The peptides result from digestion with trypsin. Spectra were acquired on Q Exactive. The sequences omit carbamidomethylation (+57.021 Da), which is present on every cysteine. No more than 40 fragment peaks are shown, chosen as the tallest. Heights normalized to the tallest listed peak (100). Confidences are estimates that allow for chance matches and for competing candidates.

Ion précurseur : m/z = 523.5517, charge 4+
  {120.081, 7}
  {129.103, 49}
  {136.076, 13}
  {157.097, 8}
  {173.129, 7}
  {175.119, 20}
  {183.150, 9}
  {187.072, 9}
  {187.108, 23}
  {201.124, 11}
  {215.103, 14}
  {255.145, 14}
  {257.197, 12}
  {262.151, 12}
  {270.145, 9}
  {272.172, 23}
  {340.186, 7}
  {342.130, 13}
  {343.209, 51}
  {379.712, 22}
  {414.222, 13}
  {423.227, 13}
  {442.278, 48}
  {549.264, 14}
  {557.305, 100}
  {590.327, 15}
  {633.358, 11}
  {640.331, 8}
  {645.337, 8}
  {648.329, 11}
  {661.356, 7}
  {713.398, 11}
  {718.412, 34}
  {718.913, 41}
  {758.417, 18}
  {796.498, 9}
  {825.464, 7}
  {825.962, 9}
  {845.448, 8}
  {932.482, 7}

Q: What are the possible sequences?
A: KKPLETVKPEDLGVDVAPR (99%)

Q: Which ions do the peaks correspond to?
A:
557.31 → y5
343.21 → y3
129.10 → b2^2+
442.28 → y4
718.91 → b13^2+ 13C
718.41 → b13^2+
187.11 → internal-VD-CO
272.17 → y2
175.12 → y1
255.15 → y2-NH3
215.10 → internal-VD
342.13 → internal-PED
257.20 → b2
201.12 → internal-TV
633.36 → b11^2+
713.40 → y7
825.96 → b15^2+ 13C
796.50 → b7
157.10 → internal-GV
825.46 → b15^2+
340.19 → internal-PLE
173.13 → internal-TV-CO

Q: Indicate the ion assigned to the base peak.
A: The m/z 557.305 peak is y5, meaning the last 5 residues (DVAPR), charge 1+.

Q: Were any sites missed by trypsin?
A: Cleavage was missed after K1, for a total of 1.

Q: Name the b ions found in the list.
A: b2, b7, b11, b13 and b15.

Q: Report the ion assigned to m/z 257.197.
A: m/z 257.197 is b2: the first 2 residues (KK), charge 1+.